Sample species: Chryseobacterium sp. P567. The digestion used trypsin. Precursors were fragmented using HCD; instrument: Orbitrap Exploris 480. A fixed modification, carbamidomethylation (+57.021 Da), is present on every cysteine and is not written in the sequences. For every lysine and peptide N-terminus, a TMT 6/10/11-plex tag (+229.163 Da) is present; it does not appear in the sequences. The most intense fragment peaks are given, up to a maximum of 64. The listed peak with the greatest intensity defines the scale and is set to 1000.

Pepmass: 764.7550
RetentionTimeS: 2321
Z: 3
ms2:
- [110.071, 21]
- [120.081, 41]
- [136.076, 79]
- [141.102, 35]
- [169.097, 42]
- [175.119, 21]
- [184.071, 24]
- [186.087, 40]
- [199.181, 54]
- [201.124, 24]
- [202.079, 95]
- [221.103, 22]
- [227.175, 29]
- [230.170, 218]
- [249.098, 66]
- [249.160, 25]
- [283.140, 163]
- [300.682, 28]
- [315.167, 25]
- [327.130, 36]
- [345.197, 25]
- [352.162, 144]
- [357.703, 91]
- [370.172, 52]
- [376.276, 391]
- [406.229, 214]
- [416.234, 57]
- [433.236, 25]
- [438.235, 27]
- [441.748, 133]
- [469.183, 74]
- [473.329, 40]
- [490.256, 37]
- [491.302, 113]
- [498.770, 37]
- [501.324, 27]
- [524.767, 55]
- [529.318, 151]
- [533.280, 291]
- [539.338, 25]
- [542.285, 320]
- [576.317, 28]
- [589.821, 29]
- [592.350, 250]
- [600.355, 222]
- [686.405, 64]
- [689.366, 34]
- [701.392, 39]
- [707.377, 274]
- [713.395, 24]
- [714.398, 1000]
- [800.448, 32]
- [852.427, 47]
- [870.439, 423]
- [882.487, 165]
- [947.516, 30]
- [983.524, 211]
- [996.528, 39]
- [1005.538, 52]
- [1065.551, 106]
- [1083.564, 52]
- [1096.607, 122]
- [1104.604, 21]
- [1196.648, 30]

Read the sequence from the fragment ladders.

Precursor m/z 764.7550, charge 3+, neutral mass 2291.243 Da.

y series, read from the C-terminus, beginning at water plus a proton (19.018):
y1 376.276: +357.258 = K(+229.16)
y2 491.302: +115.026 = D
y3 592.350: +101.048 = T
y4 707.377: +115.027 = D
y5 870.439: +163.062 = Y
y6 983.524: +113.085 = L/I
y7 1096.607: +113.083 = L/I
The whole peptide (MH+) lies 1195.64 above the last y ion, matching a gap that this step does not resolve

b series, reading in from the N-terminus, initial value a proton (1.007):
b1 345.197: +344.190 = D with the terminal +229.16
b2 416.234: +71.037 = A
b3 529.318: +113.084 = L/I
b4 600.355: +71.037 = A
b5 714.398: +114.043 = N
b7 882.487: +168.089 = perhaps A + P (order unknown)
b8 996.528: +114.041 = N
b9 1083.564: +87.036 = S
b10 1196.648: +113.084 = L/I

Result: DALAN(168.089 Da)NSLLLYDTDK, incomplete where a mass is shown. L is written for L/I.

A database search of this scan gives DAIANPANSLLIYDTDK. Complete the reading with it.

Gap 168.089 -> PA (168.090)
Peptide mass: 2291.241 Da (calculated).

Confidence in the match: 0.99
Fragment annotation:
m/z 136.076: immonium Y
m/z 141.102: internal PA-28
m/z 169.097: internal PA
m/z 186.087: internal AN
m/z 199.181: internal LL-28
m/z 201.124: internal SL
m/z 227.175: internal LL
m/z 230.170: intact tag
m/z 283.140: internal ANP
m/z 315.167: internal NSL
m/z 345.197: b1
m/z 370.172: internal PANS
m/z 376.276: y1
m/z 416.234: b2
m/z 491.302: y2
m/z 501.324: a3
m/z 529.318: b3
m/z 592.350: y3
m/z 600.355: b4
m/z 686.405: a5
m/z 689.366: y4-18
m/z 707.377: y4
m/z 714.398: b5
m/z 852.427: y5-18
m/z 870.439: y5
m/z 882.487: b7
m/z 983.524: y6
m/z 996.528: b8
m/z 1065.551: b9-18
m/z 1083.564: b9
m/z 1096.607: y7
m/z 1196.648: b10